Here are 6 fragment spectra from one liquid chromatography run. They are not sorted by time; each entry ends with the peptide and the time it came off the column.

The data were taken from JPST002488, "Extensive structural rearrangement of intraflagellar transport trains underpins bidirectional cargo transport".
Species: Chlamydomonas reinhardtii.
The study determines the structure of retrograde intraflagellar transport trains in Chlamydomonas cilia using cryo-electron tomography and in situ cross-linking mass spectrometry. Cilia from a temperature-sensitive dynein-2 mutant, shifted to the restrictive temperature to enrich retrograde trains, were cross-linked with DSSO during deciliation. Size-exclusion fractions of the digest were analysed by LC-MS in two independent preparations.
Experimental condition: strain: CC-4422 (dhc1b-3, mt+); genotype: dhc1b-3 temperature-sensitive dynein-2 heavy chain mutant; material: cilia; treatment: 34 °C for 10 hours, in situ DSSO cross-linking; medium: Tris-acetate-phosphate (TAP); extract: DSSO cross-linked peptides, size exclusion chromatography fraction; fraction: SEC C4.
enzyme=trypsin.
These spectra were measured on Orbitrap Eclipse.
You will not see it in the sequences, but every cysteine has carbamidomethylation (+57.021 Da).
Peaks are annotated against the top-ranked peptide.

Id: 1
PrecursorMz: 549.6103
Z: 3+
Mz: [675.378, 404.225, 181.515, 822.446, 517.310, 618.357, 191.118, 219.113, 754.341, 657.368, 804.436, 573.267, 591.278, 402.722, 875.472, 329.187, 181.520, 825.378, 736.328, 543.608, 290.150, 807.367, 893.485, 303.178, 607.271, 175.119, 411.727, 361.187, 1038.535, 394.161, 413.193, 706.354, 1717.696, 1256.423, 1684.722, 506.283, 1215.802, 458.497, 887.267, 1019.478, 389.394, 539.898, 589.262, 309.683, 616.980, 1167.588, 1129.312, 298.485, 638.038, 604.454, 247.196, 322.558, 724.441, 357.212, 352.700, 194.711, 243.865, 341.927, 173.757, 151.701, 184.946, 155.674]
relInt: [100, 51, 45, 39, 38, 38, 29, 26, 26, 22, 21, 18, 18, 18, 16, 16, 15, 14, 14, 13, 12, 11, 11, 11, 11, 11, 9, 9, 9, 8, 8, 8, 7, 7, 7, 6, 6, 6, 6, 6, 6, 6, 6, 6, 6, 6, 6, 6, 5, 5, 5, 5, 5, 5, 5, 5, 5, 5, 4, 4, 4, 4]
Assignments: 175.119 y1 +R, 303.178 y2 +Q, 404.225 y3 +T, 517.310 y4 +I, 618.357 y5 +T, 309.683 y5^2, 675.378 y6 +G, 822.446 y7 +F, 411.727 y7^2, 893.485 y8 +A, 219.113 b2 +FA, 290.150 b3 +A, 361.187 b4 +A, 591.278 b6 +TE, 754.341 b7 +Y, 825.378 b8 +A, 657.368 y6-18, 329.187 y6-18^2, 804.436 y7-18, 402.722 y7-18^2, 875.472 y8-18, 1038.535 y9-18, 1167.588 y10-18, 573.267 b6-18, 736.328 b7-18, 807.367 b8-18, 191.118 a2, 543.608 p-18^3, 394.161 int(TEY)
Leading candidate: FAAATEYAFGTITQR, 99%
tR = 52.9 min

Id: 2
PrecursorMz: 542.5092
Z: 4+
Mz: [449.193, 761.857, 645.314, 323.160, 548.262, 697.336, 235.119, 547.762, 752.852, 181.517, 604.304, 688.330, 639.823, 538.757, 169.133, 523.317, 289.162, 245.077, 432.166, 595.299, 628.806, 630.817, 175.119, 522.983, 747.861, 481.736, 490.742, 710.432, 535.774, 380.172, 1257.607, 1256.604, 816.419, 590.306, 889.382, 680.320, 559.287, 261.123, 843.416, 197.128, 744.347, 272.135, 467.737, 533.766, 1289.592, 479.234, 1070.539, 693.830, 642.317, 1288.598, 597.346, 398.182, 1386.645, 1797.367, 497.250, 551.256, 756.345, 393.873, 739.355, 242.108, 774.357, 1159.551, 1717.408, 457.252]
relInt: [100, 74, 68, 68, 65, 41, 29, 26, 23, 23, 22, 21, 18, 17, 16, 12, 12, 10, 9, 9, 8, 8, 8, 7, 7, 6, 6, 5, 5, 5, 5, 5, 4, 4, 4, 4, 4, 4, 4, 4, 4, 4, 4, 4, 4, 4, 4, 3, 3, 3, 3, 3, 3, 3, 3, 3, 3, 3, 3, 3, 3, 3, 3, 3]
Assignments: 175.119 y1 +R, 289.162 y2 +N, 449.193 y3 +C, 548.262 y4 +V, 645.314 y5 +P, 323.160 y5^2, 774.357 y6 +E, 889.382 y7 +D, 235.119 b2 +HP, 398.182 b3 +Y, 497.250 b4 +V, 843.416 b7 +AQF, 490.742 b8^2 +H, 547.762 b9^2 +N, 604.304 b10^2 +L, 639.823 b11^2 +A, 697.336 b12^2 +D, 761.857 b13^2 +E, 272.135 y2-17, 432.166 y3-17, 756.345 y6-18, 380.172 b3-18, 481.736 b8-18^2, 538.757 b9-18^2, 595.299 b10-18^2, 630.817 b11-18^2, 688.330 b12-18^2, 752.852 b13-18^2, 169.133 int(PV-28), 197.128 int(PV), 245.077 int(DE), 261.123 int(PY), 559.287 int(PYVAQ)
Leading candidate: HPYVAQFHNLADEPVCNR, 99%
tR = 29.6 min

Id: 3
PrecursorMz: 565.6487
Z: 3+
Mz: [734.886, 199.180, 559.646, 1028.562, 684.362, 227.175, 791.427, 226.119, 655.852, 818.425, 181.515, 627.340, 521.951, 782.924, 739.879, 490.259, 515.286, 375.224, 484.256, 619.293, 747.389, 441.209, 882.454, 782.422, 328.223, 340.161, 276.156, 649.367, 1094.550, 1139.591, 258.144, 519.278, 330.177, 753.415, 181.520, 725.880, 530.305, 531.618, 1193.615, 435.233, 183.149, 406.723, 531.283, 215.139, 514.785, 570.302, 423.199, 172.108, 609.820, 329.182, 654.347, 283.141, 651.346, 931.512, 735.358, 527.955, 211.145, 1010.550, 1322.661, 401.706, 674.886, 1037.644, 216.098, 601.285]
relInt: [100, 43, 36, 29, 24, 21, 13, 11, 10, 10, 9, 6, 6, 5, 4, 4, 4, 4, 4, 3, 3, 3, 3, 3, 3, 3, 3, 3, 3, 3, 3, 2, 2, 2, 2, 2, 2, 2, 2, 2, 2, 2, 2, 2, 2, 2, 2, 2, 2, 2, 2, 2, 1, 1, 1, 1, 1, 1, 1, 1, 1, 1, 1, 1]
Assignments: 276.156 y2 +EK, 375.224 y3 +V, 619.293 y5 +ED, 747.389 y6 +K, 818.425 y7 +A, 931.512 y8 +I, 1028.562 y9 +P, 514.785 y9^2, 627.340 y11^2 +PQ, 655.852 y12^2 +G, 684.362 y13^2 +G, 734.886 y14^2 +T, 490.259 y14^3, 791.427 y15^2 +L, 527.955 y15^3, 227.175 b2 +IL, 328.223 b3 +T, 258.144 y2-18, 601.285 y5-18, 1010.550 y9-18, 1139.591 y10-17, 570.302 y10-17^2, 725.880 y14-18^2, 782.422 y15-18^2, 649.367 b7-18, 199.180 a2, 559.646 p-18^3, 183.149 int(PI-28), 211.145 int(PI), 215.139 int(LT), 216.098 int(TGG), 226.119 int(PQ), 283.141 int(GPQ), 329.182 int(AKE), 340.161 int(GGPQ), 654.347 int(PIAKED), 782.924 y15-18^2+i
Leading candidate: ILTGGPQPIAKEDVEK, 99%
tR = 25.1 min

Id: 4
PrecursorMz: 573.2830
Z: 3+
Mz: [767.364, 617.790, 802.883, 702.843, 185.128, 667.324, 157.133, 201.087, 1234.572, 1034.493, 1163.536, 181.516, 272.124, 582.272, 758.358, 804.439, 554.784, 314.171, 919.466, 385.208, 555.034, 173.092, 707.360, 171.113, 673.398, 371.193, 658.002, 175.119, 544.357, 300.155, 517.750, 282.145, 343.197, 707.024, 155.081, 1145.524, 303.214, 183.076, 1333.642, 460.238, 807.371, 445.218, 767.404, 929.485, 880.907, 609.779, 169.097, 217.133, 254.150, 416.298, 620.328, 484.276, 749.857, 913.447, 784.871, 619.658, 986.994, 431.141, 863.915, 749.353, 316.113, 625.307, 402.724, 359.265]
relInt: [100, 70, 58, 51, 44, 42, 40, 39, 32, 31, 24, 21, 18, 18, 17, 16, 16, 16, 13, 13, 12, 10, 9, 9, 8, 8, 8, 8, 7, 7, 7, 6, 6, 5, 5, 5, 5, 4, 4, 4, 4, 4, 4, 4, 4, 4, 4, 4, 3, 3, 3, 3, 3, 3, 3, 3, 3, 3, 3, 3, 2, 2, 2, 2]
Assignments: 175.119 y1 +R, 303.214 y2 +K, 416.298 y3 +L, 544.357 y4 +Q, 673.398 y5 +E, 804.439 y6 +M, 402.724 y6^2, 919.466 y7 +D, 460.238 y7^2, 1034.493 y8 +D, 517.750 y8^2, 1163.536 y9 +E, 582.272 y9^2, 1234.572 y10 +A, 617.790 y10^2, 1333.642 y11 +V, 667.324 y11^2, 702.843 y12^2 +A, 767.364 y13^2 +E, 802.883 y14^2 +A, 185.128 b2 +IA, 314.171 b3 +E, 385.208 b4 +A, 484.276 b5 +V, 1145.524 y9-18, 758.358 y13-18^2, 157.133 a2, 171.113 int(AV), 173.092 int(AE-28), 183.076 int(AE-18), 201.087 int(AE), 272.124 int(AEA), 282.145 int(EAV-18), 300.155 int(EAV), 316.113 int(AED), 371.193 int(EQL), 431.141 int(AEDD)
Leading candidate: IAEAVAEDDMEQLKR, 99%
tR = 31.8 min

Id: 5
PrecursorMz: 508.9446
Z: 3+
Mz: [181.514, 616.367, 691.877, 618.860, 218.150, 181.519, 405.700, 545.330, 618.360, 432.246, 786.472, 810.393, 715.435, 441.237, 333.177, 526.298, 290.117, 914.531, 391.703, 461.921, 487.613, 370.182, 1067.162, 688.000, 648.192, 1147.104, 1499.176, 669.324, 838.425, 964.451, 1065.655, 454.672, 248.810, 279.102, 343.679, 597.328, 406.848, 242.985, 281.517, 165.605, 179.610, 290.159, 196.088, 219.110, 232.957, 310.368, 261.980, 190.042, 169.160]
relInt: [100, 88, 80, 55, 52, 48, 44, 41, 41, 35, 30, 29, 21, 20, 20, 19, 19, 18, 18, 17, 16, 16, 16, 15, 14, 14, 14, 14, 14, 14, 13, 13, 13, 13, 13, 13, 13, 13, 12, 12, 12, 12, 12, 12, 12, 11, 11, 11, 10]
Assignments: 218.150 y2 +AK, 333.177 y3 +D, 432.246 y4 +V, 545.330 y5 +I, 616.367 y6 +A, 715.435 y7 +V, 786.472 y8 +A, 914.531 y9 +Q, 526.298 y10^2 +H, 618.360 y12^2 +IA, 691.877 y13^2 +M[Oxidation], 290.117 b3 +AAM[Oxidation], 370.182 b7^2, 810.393 b8 +A, 405.700 b8^2, 487.613 p-64^3, 618.860 y12^2+i
Leading candidate: AAM[Oxidation]IAHQAVAIVDAK, 99%
tR = 32.5 min

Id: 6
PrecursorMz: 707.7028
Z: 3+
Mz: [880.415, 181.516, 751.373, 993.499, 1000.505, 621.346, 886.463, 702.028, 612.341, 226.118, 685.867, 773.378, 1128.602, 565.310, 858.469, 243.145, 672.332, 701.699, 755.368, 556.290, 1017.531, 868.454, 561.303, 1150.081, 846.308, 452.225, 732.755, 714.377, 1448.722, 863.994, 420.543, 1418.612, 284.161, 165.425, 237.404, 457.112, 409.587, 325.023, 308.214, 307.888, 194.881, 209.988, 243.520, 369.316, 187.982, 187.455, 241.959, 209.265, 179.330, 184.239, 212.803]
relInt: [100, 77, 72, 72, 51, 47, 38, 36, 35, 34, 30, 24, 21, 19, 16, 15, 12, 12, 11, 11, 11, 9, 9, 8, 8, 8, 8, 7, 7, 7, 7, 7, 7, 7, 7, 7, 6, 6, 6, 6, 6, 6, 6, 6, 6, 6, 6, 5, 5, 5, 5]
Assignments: 452.225 y3 +NYR, 565.310 y4 +L, 751.373 y6 +GE, 880.415 y7 +E, 993.499 y8 +L, 561.303 y9^2 +K, 672.332 b6, 773.378 b7 +T, 886.463 b8 +I, 1000.505 b9 +N, 1128.602 b10 +K, 621.346 b11^2 +L, 685.867 b12^2 +E, 714.377 b13^2 +G, 755.368 b7-18, 868.454 b8-18, 556.290 b10-17^2, 612.341 b11-18^2, 858.469 a8, 701.699 p-18^3, 702.028 p-17^3, 243.145 int(NK)
Leading candidate: LADRESTINKLEGELNYR, 99%
tR = 40.4 min